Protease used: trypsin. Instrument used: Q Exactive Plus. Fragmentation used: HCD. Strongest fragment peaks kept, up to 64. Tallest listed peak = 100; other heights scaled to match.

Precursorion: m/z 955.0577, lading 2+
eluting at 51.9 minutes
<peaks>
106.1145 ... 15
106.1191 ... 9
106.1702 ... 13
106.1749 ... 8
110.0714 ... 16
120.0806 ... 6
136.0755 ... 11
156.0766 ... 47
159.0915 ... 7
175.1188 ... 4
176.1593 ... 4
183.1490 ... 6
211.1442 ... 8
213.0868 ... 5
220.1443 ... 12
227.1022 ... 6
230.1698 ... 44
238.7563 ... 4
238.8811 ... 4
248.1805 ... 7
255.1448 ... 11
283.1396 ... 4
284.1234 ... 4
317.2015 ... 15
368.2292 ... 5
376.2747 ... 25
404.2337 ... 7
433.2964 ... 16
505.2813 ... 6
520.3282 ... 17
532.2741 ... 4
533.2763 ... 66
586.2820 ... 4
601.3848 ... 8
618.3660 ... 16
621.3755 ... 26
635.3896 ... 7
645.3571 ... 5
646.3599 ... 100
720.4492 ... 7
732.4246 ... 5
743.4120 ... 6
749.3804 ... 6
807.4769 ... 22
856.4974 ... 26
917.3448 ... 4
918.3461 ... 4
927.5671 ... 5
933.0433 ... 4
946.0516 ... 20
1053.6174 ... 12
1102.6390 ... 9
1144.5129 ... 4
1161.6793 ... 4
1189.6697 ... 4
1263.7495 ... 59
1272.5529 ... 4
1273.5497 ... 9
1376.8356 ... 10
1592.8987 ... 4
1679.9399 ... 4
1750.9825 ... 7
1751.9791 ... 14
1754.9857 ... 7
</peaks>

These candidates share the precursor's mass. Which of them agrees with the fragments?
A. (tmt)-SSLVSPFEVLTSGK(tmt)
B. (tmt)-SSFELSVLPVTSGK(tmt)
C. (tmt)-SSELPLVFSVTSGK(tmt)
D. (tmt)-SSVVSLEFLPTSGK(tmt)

Answer: C, (tmt)-SSELPLVFSVTSGK(tmt). Match counts for b and y ions: 7 for A, 9 for B, 18 for C and 7 for D.

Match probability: 99%
What each peak is:
646.3599,b4
533.2763,b3
1263.7495,y10
230.1698,tag ion
621.3755,y4
856.4974,b6
376.2747,y1
807.4769,y6
946.0516,p-H2O²⁺
520.3282,y3
618.3660,a4
433.2964,y2
317.2015,b1
1053.6174,y8
1376.8356,y11
1102.6390,b8
211.1442,internal-LP
404.2337,b2
720.4492,y5
183.1490,internal-LP-CO
743.4120,b5
120.0806,F immonium
505.2813,a3
1592.8987,y13
1189.6697,b9